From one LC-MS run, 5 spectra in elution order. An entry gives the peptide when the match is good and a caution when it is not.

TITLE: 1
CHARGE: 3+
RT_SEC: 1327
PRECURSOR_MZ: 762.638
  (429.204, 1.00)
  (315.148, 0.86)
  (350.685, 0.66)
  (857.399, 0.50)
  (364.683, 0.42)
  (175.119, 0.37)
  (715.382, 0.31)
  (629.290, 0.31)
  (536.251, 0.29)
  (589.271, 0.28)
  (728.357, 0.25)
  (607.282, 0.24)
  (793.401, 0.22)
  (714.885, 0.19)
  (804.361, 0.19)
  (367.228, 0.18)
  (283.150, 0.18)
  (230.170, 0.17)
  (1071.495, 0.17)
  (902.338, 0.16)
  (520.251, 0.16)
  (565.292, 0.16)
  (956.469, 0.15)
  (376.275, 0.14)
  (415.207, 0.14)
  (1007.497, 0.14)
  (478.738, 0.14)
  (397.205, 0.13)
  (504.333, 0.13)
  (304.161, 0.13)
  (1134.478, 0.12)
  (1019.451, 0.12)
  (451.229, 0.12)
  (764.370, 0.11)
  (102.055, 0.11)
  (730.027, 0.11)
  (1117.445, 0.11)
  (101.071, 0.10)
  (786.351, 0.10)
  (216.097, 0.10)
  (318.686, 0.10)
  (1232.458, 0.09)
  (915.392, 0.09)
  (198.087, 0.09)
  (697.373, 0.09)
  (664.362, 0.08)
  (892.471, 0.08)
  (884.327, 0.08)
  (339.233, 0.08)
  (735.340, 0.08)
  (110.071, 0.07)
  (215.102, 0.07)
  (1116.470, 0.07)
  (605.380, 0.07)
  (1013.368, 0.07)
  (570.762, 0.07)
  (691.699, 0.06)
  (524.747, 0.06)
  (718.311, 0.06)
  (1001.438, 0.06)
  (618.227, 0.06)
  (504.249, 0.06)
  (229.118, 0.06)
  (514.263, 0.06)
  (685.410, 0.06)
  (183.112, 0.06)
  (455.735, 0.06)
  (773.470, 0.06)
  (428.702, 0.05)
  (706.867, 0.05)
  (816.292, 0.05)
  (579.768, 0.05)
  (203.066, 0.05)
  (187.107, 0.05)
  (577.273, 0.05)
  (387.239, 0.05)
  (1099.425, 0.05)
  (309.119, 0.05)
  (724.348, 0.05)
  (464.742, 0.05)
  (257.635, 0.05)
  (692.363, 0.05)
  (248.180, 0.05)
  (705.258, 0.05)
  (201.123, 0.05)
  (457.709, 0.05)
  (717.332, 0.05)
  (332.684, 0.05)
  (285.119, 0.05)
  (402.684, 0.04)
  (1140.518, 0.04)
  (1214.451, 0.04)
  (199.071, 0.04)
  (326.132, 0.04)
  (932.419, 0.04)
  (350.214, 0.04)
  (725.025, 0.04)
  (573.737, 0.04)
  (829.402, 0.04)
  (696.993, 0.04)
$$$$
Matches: {"[+229.1629]-HM[+15.9949]DVEVDSQS[+79.9663]QSS[+79.9663]FER": 0.95}
Bond coverage: 13 of 15 | Protein: ADP-ribosylation factor guanine nucleotide-exchange factor 2 (brefeldin A-inhibited) (arfgef2, E7FCG1)
Assignments: [(429.204, "b5++"), (315.148, "b3++"), (857.399, "b5+"), (364.683, "b4++"), (175.119, "y1+"), (629.290, "b3+"), (536.251, "b7++"), (728.357, "b4+"), (607.282, "y5-H3PO4+"), (793.401, "b5-CH4SO+"), (367.228, "b1+"), (230.170, "intact tag"), (1071.495, "b7+"), (902.338, "y7-H3PO4+"), (520.251, "y4-H3PO4+"), (565.292, "b3-CH4SO+"), (956.469, "b6+"), (1007.497, "b7-CH4SO+"), (478.738, "b6++"), (304.161, "y2+"), (451.229, "y3+"), (102.055, "E immonium"), (101.071, "Q immonium"), (216.097, "int. SQ"), (1232.458, "y10-H3PO4+"), (198.087, "int. SQ-H2O"), (664.362, "b4-CH4SO+"), (892.471, "b6-CH4SO+"), (339.233, "a1+"), (735.340, "y6-H3PO4+"), (110.071, "H immonium"), (215.102, "int. DV"), (570.762, "b8-H2O++"), (618.227, "y4+"), (229.118, "int. VE"), (514.263, "b2+"), (816.292, "y6-NH3+"), (579.768, "b8++"), (203.066, "int. DS"), (187.107, "int. DV-CO"), (257.635, "b2++"), (705.258, "y5+"), (201.123, "int. VE-CO"), (1140.518, "b8-H2O+"), (829.402, "a5+")]

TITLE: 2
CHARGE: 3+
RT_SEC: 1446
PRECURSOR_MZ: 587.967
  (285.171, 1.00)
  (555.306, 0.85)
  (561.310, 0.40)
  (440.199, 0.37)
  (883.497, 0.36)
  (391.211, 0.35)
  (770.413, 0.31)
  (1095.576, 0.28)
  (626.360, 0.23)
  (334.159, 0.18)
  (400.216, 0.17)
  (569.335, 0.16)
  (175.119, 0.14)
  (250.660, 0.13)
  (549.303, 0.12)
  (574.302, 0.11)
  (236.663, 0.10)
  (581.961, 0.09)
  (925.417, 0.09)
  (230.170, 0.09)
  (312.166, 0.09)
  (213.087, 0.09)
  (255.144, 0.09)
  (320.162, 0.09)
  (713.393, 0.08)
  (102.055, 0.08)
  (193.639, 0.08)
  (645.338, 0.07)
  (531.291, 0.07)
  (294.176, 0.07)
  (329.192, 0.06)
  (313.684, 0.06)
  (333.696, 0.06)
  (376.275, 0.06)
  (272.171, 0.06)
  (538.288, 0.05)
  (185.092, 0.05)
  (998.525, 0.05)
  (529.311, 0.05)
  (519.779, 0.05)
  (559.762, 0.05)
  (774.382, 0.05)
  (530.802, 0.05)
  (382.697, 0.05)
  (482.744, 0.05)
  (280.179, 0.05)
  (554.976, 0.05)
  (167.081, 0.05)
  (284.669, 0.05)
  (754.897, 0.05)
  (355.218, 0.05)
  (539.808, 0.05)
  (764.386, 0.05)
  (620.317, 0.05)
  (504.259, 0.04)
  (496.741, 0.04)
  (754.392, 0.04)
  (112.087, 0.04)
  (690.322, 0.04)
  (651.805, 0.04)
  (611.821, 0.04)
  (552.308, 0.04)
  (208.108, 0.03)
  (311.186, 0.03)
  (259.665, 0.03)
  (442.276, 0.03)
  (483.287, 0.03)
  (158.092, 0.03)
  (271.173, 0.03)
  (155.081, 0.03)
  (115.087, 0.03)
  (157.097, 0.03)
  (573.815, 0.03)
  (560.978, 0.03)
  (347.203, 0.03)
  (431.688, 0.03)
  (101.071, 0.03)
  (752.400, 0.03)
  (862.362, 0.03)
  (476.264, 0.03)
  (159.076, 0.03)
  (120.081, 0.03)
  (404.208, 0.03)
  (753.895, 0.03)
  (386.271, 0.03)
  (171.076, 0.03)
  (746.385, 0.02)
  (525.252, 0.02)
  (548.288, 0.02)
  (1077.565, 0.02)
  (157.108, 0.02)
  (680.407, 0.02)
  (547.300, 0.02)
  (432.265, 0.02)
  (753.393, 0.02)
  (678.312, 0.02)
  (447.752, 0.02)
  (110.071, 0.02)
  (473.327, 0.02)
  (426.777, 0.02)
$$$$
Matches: {"[+229.1629]-RNS[+79.9663]PDLGSPSIGPR": 0.99}
Bond coverage: 13 of 13 | Protein: Mitogen-activated protein kinase kinase kinase 11 isoform X1 (LOC101886393, A0AC58G2F2)
Assignments: [(285.171, "b3-H3PO4++"), (555.306, "parent-H3PO4+++"), (440.199, "b5++"), (883.497, "y9+"), (391.211, "b5-H3PO4++"), (770.413, "y8+"), (1095.576, "y11+"), (626.360, "y6+"), (334.159, "b3++"), (569.335, "b3-H3PO4+"), (175.119, "y1+"), (250.660, "b2++"), (581.961, "parent-H2O+++"), (230.170, "intact tag"), (312.166, "y3-NH3+"), (213.087, "int. PD"), (255.144, "y2-NH3+"), (713.393, "y7+"), (193.639, "b1++"), (329.192, "y3+"), (313.684, "y6++"), (333.696, "b4-H3PO4++"), (272.171, "y2+"), (185.092, "int. SP"), (998.525, "y10+"), (529.311, "y5+"), (519.779, "b8-H3PO4++"), (559.762, "b8-H2O++"), (167.081, "int. SP-H2O"), (496.741, "b6++"), (112.087, "R-NH3 immonium"), (651.805, "b10-H2O++"), (611.821, "b10-H3PO4++"), (442.276, "y4+"), (483.287, "b2-NH3+"), (158.092, "y1-NH3+"), (155.081, "int. GP"), (157.097, "int. SP-CO"), (431.688, "b5-NH3++"), (752.400, "y8-H2O+"), (862.362, "b5-NH3+"), (476.264, "b7-H3PO4++"), (386.271, "b1+"), (525.252, "b7++"), (548.288, "y11++"), (1077.565, "y11-H2O+"), (157.108, "y1-H2O+"), (753.393, "y8-NH3+"), (447.752, "b6-H3PO4++")]

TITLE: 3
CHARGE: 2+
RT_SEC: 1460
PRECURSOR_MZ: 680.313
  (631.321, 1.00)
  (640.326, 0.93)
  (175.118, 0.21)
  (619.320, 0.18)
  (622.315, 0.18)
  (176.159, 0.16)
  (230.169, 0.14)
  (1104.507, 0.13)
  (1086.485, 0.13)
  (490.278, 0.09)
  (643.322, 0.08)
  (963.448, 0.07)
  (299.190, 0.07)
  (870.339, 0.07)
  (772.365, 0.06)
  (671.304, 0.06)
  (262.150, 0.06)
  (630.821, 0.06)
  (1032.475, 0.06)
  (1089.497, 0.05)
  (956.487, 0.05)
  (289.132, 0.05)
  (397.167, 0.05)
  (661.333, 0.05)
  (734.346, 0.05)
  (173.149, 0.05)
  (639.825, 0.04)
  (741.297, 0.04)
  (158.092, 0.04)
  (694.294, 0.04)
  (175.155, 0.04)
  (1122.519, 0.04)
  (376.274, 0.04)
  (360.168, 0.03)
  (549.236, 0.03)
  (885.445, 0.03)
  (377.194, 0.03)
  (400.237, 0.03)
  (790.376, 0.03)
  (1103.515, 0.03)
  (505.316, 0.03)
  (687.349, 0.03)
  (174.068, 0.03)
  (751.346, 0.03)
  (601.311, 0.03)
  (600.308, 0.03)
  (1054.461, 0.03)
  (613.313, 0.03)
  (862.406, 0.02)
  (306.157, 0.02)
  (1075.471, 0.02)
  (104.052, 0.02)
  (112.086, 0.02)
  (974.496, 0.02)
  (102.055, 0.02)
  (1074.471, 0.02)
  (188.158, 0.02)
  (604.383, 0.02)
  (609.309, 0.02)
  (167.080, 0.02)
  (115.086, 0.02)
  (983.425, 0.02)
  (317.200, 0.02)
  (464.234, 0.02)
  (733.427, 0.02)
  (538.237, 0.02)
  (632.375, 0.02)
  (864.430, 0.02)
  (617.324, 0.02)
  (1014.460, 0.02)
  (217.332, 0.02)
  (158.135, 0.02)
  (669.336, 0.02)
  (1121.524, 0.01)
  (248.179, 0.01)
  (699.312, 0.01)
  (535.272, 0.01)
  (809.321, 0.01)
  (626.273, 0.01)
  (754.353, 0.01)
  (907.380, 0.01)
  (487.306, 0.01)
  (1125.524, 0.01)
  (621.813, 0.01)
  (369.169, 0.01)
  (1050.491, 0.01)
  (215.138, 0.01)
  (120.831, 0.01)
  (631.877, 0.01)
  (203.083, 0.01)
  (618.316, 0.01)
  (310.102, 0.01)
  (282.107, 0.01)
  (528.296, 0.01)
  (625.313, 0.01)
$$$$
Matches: {"[+229.1629]-S[+79.9663]TQDELAMR": 0.98}
Bond coverage: 8 of 8 | Protein: Exosome complex component RRP4 (exosc2, F8W3K6)
Assignments: [(631.321, "parent-H3PO4++"), (175.118, "y1+"), (619.320, "y5+"), (230.169, "intact tag"), (490.278, "y4+"), (643.322, "b4-H3PO4+"), (963.448, "y8+"), (870.339, "b5+"), (772.365, "b5-H3PO4+"), (671.304, "parent-H2O++"), (956.487, "b7-H3PO4+"), (289.132, "y2-NH3+"), (397.167, "b1+"), (734.346, "y6+"), (741.297, "b4+"), (158.092, "y1-NH3+"), (360.168, "y3-NH3+"), (885.445, "b6-H3PO4+"), (377.194, "y3+"), (400.237, "b2-H3PO4+"), (601.311, "y5-H2O+"), (1054.461, "b7+"), (862.406, "y7+"), (306.157, "y2+"), (104.052, "M immonium"), (112.086, "R-NH3 immonium"), (102.055, "E immonium"), (983.425, "b6+"), (626.273, "b3+"), (369.169, "a1+"), (203.083, "int. AM"), (528.296, "b3-H3PO4+")]

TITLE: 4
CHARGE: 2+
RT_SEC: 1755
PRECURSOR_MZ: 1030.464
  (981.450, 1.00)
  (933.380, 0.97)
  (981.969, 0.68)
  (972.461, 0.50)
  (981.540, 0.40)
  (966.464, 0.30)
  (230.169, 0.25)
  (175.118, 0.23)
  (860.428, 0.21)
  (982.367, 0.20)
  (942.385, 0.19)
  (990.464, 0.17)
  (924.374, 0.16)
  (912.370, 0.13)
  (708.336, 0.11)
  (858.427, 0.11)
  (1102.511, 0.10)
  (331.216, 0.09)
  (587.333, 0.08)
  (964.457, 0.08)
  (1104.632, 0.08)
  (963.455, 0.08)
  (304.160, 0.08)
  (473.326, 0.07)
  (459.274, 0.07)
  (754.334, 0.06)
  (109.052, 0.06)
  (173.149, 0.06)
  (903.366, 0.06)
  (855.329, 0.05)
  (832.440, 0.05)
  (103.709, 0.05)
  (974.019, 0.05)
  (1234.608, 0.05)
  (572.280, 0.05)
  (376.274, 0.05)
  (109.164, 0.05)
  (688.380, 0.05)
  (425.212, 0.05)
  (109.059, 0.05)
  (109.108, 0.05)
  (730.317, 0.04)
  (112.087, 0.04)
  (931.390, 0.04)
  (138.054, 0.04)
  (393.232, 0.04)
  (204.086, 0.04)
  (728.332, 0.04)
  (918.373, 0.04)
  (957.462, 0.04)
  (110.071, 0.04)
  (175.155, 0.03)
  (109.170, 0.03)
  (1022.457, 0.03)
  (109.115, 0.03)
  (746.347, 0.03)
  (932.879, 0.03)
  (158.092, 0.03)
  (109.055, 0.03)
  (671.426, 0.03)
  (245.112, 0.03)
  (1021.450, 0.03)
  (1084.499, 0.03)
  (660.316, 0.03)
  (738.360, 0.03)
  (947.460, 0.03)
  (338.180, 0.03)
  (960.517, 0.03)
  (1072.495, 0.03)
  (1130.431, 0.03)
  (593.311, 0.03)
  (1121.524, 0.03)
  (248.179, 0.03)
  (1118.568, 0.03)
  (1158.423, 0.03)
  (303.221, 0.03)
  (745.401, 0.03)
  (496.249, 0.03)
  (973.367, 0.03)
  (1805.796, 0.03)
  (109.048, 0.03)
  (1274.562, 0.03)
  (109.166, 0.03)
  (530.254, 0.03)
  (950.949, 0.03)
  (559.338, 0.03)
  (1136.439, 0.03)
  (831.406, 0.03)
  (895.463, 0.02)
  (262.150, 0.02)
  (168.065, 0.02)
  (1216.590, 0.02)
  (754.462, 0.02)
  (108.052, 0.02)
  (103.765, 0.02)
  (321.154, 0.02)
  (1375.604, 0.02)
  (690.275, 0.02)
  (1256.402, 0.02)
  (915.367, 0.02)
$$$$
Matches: {"[+229.1629]-TQQTGDSSSIS[+79.9663]SFSYR": 0.65, "[+229.1629]-TQQTGDSSSISS[+79.9663]FSYR": 0.10, "[+229.1629]-TQQTGDSS[+79.9663]SISSFSYR": 0.05, "[+229.1629]-TQQTGDSSS[+79.9663]ISSFSYR": 0.05}
The site of the modification is ambiguous.
Protein: GRIP1-associated protein 1 (gripap1, B0UYE9)
Assignments (best match): [(230.169, "intact tag"), (175.118, "y1+"), (860.428, "b6+"), (1102.511, "y10-H3PO4+"), (331.216, "b1+"), (587.333, "b3+"), (459.274, "b2+"), (1234.608, "b10+"), (572.280, "y4+"), (688.380, "b4+"), (425.212, "y3+"), (112.087, "R-NH3 immonium"), (728.332, "y6-H3PO4+"), (158.092, "y1-NH3+"), (1021.450, "parent-H2O++"), (947.460, "b7+"), (338.180, "y2+"), (1121.524, "b9+"), (303.221, "a1+"), (745.401, "b5+"), (1274.562, "y12-H3PO4+"), (559.338, "a3+"), (1216.590, "b10-H2O+"), (321.154, "y2-NH3+"), (1375.604, "y13-H3PO4+")]

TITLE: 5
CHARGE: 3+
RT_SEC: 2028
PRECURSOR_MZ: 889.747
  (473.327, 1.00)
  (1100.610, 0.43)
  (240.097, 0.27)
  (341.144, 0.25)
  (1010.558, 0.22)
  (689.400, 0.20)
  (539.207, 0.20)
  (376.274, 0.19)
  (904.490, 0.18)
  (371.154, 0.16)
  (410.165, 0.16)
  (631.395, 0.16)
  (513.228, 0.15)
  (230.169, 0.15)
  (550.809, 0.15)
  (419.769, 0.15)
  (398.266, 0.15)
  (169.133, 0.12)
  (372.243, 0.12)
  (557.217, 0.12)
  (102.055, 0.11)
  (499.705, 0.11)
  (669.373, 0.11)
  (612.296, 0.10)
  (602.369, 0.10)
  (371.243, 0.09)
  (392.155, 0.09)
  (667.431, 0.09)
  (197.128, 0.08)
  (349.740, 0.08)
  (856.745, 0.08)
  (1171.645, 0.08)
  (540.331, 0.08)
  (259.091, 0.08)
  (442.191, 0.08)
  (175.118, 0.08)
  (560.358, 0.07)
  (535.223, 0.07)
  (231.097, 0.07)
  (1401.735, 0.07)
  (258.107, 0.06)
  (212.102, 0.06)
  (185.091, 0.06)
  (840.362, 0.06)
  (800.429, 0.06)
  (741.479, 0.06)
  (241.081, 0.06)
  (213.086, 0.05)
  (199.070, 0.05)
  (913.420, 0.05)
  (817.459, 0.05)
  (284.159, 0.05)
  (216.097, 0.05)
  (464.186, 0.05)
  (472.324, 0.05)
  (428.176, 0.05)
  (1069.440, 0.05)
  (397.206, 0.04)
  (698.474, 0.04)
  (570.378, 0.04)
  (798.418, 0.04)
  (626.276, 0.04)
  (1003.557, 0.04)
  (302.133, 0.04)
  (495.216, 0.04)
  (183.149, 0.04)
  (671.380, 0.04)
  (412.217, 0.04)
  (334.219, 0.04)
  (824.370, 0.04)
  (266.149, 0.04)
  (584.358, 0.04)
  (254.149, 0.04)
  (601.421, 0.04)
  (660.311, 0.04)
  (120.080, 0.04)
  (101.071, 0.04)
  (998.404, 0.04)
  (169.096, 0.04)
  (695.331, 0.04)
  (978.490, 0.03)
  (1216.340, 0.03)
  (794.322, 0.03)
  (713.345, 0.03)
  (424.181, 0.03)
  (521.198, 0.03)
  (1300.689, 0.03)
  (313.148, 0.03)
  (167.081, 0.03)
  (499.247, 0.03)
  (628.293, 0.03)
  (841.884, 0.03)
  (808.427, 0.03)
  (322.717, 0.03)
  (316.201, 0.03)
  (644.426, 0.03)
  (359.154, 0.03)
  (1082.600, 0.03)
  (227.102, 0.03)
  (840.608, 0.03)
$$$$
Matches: {"[+42.0106]-SQTSEPS[+79.9663]ADAAVTEAPVSQSEPK[+229.1629]": 0.55, "[+42.0106]-SQTS[+79.9663]EPSADAAVTEAPVSQSEPK[+229.1629]": 0.35}
The site of the modification is ambiguous.
Protein: Chromobox homolog 1b (HP1 beta homolog Drosophila) (cbx1b, Q6IQ71)
Assignments (best match): [(473.327, "y2+"), (1100.610, "y8+"), (240.097, "b2-H2O+"), (341.144, "b3-H2O+"), (689.400, "y4+"), (376.274, "y1+"), (904.490, "y6+"), (230.169, "intact tag"), (550.809, "y8++"), (169.133, "int. PV-CO"), (557.217, "b5-H2O+"), (102.055, "a1+"), (602.369, "y3+"), (197.128, "int. PV"), (1171.645, "y9+"), (442.191, "int. QSEP"), (231.097, "int. TE"), (1401.735, "y11+"), (258.107, "b2+"), (800.429, "y5-NH3+"), (241.081, "b2-NH3+"), (213.086, "int. TE-H2O"), (817.459, "y5+"), (284.159, "int. PVS"), (216.097, "int. SQ"), (428.176, "b4-H2O+"), (1069.440, "b11-H3PO4+"), (397.206, "int. EAPV"), (1003.557, "y7+"), (302.133, "int. TEA"), (412.217, "int. PVSQ"), (266.149, "int. PVS-H2O"), (584.358, "y3-H2O+"), (101.071, "Q immonium"), (998.404, "b10-H3PO4+"), (169.096, "int. AP"), (1300.689, "y10+"), (499.247, "int. PVSQS"), (628.293, "int. PVSQSE"), (359.154, "b3+"), (1082.600, "y8-H2O+"), (227.102, "int. EP")]

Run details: Species sampled: Danio rerio. The study asks how loss of the fatty acid elongase elovl6 rewires lipid and glucose metabolism in zebrafish liver. Livers of wild-type and elovl6 knockout fish (three fish pooled per sample, three samples per genotype) were analysed by transcriptomics, TMT proteomics and TMT phosphoproteomics. These runs are high-pH fractions of one TMT-labelled, phosphopeptide-enriched pool holding both genotypes. Experimental condition: material: liver; extract: IMAC phosphopeptide enrichment; tmt mix: wild type and elovl6 knockout livers. The enzyme used for digestion was trypsin. Tandem mass spectra were obtained on Q Exactive Plus by means of HCD fragmentation.